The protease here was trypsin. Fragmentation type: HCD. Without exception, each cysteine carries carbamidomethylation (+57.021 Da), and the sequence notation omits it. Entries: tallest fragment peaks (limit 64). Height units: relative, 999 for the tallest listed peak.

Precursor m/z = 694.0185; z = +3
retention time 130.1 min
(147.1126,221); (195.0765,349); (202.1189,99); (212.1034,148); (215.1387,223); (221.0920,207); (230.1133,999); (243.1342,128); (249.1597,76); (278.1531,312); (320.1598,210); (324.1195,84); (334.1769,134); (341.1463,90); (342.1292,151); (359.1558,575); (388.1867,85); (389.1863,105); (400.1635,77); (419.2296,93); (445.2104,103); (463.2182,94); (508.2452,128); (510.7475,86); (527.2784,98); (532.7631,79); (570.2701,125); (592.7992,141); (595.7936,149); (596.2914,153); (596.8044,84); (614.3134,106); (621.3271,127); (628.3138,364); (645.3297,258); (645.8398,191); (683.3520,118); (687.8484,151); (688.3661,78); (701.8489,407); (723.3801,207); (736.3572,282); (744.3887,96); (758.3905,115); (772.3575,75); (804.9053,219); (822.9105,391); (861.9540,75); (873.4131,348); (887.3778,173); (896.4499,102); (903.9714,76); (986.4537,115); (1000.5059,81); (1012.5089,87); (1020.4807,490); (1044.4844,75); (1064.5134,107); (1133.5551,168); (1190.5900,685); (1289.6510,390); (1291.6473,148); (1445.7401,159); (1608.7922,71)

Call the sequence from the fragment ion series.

The precursor m/z of 694.0185 at charge 3+ translates to a neutral mass of 2079.034 Da.

In the y series, reading runs from the C-terminus and begins at water plus a proton (19.018):
y1 147.1126: +128.0948 = K
y2 278.1531: +131.0405 = M
y4 508.2452: +230.0921 = possibly E + T, or M + V
y5 621.3271: +113.0819 = L/I
y6 736.3572: +115.0301 = D
y7 873.4131: +137.0559 = H
y8 1020.4807: +147.0676 = F
y9 1133.5551: +113.0744 = L/I
y10 1190.5900: +57.0349 = G
y11 1289.6510: +99.0610 = V
y(n) 1445.7401: +156.0891 = possibly R, or G + V
y(n) 1608.7922: +163.0521 = Y
Gap between the last y ion and the whole peptide (MH+): 471.25 = unidentified residues

From a start of one proton (1.007), the b ions read from the N-terminal end:
b2 230.1133: +229.1060 = possibly Q + T
b3 359.1558: +129.0425 = E

From b 359.1558, y 1608.7922 and the neutral mass: 113.10 = L/I

Result: [229.1060]ELY[156.0891]VGLFHDL[230.0921]MK, incomplete where a mass is shown. I and L are not distinguished.

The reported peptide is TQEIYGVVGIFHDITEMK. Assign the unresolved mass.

229.1060 = TQ (calculated 229.106)
156.0891 = GV (calculated 156.090)
230.0921 = TE (calculated 230.090)
Its calculated mass is 2079.035 Da, and the precursor gives 2079.034.

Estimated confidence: 0.99
What each peak is: 147.11 -> y1, 202.12 -> a2, 212.10 -> b2-18, 215.14 -> int. IT, 221.09 -> int. YG, 230.11 -> b2, 243.13 -> int. EI, 278.15 -> y2, 320.16 -> int. YGV, 334.18 -> int. IYG, 341.15 -> b3-18, 342.13 -> b3-17, 359.16 -> b3, 389.19 -> y3-18, 400.16 -> int. FHD, 419.23 -> int. YGVV, 463.22 -> int. EIYG, 508.25 -> y4, 510.75 -> y8^2, 595.79 -> y10^2, 596.29 -> y10^2 isotope, 621.33 -> y5, 645.33 -> y11^2, 723.38 -> y13^2, 736.36 -> y6, 804.91 -> y14^2, 873.41 -> y7, 1020.48 -> y8, 1133.56 -> y9, 1190.59 -> y10, 1289.65 -> y11, 1445.74 -> y13, 1608.79 -> y14